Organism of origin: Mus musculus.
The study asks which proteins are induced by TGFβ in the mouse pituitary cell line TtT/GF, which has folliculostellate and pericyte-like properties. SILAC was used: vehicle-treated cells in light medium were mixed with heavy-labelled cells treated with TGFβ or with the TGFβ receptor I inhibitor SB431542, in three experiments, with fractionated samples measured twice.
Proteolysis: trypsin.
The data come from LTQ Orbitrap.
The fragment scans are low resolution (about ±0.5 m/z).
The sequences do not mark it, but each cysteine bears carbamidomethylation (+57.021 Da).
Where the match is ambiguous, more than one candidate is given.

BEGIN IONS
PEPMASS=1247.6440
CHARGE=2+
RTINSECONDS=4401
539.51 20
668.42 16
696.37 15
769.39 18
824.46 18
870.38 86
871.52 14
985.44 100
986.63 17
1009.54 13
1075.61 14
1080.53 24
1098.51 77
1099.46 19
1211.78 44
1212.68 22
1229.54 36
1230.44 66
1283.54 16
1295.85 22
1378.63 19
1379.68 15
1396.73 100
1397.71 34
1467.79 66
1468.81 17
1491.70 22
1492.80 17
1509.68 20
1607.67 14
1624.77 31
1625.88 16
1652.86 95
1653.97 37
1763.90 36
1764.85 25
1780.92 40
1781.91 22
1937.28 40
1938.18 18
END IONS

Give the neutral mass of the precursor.
2493.273 Da. Working: subtract the proton mass 1.00728 from the m/z, then multiply by 2.

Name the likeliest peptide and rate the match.
LGSQATGVQGQAGQLLDTTESTLGR(+6.02) [0.99]

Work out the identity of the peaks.
y5 = 539.51, y6 = 668.42, b8-H2O = 696.37, y7 = 769.39, b9-H2O = 824.46, y8 = 870.38, y9 = 985.44, y9 isotope = 986.63, b11-H2O = 1009.54, b12-H2O or y10-H2O = 1080.53, y10 or b12 = 1098.51, y11 = 1211.78, y11 isotope = 1212.68, b14 = 1283.54, b15-H2O or y13-H2O = 1378.63, y13 = 1396.73, y13 isotope = 1397.71, y14 = 1467.79, y14 isotope = 1468.81, b16-H2O = 1491.70, b16 = 1509.68, b17-NH3 = 1607.67, b17 = 1624.77, b17 isotope = 1625.88, y16 = 1652.86, y16 isotope = 1653.97, y17-NH3 = 1763.90, y17-NH3 isotope = 1764.85, y17 = 1780.92, y17 isotope = 1781.91, y19 = 1937.28, y19 isotope = 1938.18

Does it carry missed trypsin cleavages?
Count: 0.

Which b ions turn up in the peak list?
b14, b16 and b17.

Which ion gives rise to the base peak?
You are looking at y9 at m/z 985.44, which corresponds to the last 9 residues (DTTESTLGR), charge 1+.